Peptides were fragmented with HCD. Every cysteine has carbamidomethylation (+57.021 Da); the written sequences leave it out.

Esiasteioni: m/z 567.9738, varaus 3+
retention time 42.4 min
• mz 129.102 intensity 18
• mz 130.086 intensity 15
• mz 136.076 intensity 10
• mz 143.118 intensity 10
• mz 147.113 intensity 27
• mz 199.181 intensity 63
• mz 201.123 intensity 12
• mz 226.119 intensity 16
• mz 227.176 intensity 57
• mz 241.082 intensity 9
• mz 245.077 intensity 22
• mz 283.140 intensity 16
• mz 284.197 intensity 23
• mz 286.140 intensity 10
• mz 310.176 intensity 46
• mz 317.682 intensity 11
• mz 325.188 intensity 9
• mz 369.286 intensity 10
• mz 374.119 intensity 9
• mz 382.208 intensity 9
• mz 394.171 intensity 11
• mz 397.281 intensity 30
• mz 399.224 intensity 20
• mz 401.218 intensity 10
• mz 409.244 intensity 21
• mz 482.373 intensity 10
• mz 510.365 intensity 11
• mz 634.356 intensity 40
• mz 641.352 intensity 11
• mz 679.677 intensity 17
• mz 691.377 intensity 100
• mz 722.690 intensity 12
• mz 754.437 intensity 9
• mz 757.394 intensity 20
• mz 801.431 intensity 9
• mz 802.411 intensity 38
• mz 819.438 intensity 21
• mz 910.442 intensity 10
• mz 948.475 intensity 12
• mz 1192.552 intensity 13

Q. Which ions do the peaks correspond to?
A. 147.113 y1+ | 310.176 y2+ | 409.244 y3+ | 634.356 y5+ | 317.682 y5++ | 691.377 y6+ | 819.438 y7+ | 948.475 y8+ | 1192.552 y10+ | 227.176 b2+ | 397.281 b4+ | 510.365 b5+ | 754.437 b7+ | 129.102 y1-H2O+ | 130.086 y1-NH3+ | 802.411 y7-NH3+ | 199.181 a2+ | 369.286 a4+ | 482.373 a5+ | 226.119 int(PQ) | 245.077 int(DE) | 283.140 int(QGP) | 284.197 int(LIG) | 286.140 int(GID) | 325.188 int(PQV) | 374.119 int(DEE) | 382.208 int(GPQV) | 399.224 int(IGID) | 136.076 imm(Y)

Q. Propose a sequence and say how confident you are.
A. ILIGIDEEQGPQVYK
Probability: 0.98
Other possibilities: n/a

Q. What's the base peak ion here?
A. At m/z 691.377 the ion is y6+, which denotes the last 6 residues (GPQVYK), charge 1+.

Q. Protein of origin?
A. Proteasome subunit alpha type-6 (PSMA6, P60900), residues 139 to 153.

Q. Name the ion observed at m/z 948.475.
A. m/z 948.475 represents y8+, namely the last 8 residues (EQGPQVYK), charge 1+.

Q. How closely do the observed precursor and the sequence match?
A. The calculated m/z comes out at 567.9734, for an error of +0.6 ppm.